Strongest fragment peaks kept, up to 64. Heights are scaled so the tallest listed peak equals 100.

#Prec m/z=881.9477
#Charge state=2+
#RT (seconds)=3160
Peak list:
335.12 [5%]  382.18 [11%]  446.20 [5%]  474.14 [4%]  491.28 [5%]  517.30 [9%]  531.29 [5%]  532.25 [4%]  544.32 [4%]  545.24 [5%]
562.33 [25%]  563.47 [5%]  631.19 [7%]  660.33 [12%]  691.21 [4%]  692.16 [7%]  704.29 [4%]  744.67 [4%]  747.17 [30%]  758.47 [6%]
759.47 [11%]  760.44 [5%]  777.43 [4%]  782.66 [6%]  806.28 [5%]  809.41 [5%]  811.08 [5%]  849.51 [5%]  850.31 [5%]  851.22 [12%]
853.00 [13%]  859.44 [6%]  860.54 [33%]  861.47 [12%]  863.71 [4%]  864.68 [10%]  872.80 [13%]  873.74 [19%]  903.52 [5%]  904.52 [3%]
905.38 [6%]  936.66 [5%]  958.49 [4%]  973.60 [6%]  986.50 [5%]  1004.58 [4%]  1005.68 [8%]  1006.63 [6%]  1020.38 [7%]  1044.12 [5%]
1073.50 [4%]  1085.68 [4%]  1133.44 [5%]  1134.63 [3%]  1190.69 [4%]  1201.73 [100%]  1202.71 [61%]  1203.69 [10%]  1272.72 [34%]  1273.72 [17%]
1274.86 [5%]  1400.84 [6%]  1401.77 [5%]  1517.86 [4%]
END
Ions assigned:
m/z 491.28: b5
m/z 531.29: y5
m/z 544.32: b6-18
m/z 545.24: b6-17
m/z 562.33: b6
m/z 563.47: b6 M+1
m/z 660.33: y6
m/z 759.47: y7
m/z 760.44: y7 M+1
m/z 811.08: y15^2+
m/z 860.54: y8
m/z 861.47: y8 M+1
m/z 872.80: precursor-18^2+
m/z 903.52: b9
m/z 904.52: b9 M+1
m/z 973.60: y9
m/z 986.50: b10-18
m/z 1004.58: b10
m/z 1085.68: b11-18
m/z 1201.73: y11
m/z 1202.71: y11 M+1
m/z 1272.72: y12
m/z 1273.72: y12 M+1
m/z 1517.86: b15
Ranked matches:
1. AAGYQAPMLTVEEGVAR (confidence 99%)
Formula: C76H123N21O25S
Theoretical neutral mass: 1761.8720 Da
Explained intensity: 58%
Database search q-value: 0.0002
Taxon: Acidithiobacillus caldus
Observed mass: 1761.881 Da
Order not fixed by the main ion series: G3-Q5, P7-M8, E13-V15, A16-R17

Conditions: Origin (species): Acidithiobacillus caldus. Reference proteome of the acidophilic sulfur-oxidising bacterium Acidithiobacillus caldus grown axenically in continuous culture, part of a biomining project studying planktonic and biofilm cells of single and mixed acidophile cultures on chalcopyrite. The sample: strain: DSM 8584; genome: GCF_000175575.2; setting: axenic continuous culture, 38 °C; medium: Mackintosh basal salt medium with 5 mM potassium tetrathionate, pH 2.0. Protease used: trypsin. Mass spectrometer LTQ Orbitrap Elite, fragmentation CID. Fragment m/z values are accurate only to about 0.5.